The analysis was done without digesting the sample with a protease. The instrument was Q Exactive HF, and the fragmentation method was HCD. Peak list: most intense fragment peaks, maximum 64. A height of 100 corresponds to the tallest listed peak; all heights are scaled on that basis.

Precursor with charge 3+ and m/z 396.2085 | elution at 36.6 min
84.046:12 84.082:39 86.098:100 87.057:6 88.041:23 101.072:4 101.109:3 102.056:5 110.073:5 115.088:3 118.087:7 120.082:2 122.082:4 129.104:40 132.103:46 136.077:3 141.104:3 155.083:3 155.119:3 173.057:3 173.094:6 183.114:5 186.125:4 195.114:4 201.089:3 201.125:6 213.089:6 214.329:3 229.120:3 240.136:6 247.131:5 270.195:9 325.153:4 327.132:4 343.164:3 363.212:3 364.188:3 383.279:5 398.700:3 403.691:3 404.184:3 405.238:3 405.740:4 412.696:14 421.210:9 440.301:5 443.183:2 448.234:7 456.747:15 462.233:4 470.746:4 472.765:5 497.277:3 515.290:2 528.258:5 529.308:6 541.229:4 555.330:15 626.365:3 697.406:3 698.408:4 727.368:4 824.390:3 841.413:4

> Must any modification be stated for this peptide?
Negative.

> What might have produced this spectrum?
KEKEPDNVDL
How sure: high

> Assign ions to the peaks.
86.10 -> imm L/I; 132.10 -> y1; 84.08 -> imm K-NH3; 88.04 -> imm D; 412.70 -> b7-NH3²⁺; 84.05 -> imm E-H2O; 421.21 -> b7²⁺; 213.09 -> PD internal; 240.14 -> b2-H2O; 87.06 -> imm N; 528.26 -> b9²⁺; 102.06 -> imm E; 247.13 -> y2; 462.23 -> b8-NH3²⁺; 727.37 -> b6; 841.41 -> b7; 327.13 -> PDN internal; 470.75 -> b8²⁺; 541.23 -> PDNVD internal; 364.19 -> b6²⁺; 229.12 -> y2-H2O; 497.28 -> b4-H2O; 824.39 -> b7-NH3; 101.11 -> a1; 515.29 -> b4
Apparently also in the isolation window: RLIGDAAKNQV, 3+, precursor 395.57. Ions: 118.09 -> y1; 270.20 -> b2; 383.28 -> b3; 440.30 -> b4; 555.33 -> b5; 626.37 -> b6; 697.41 -> b7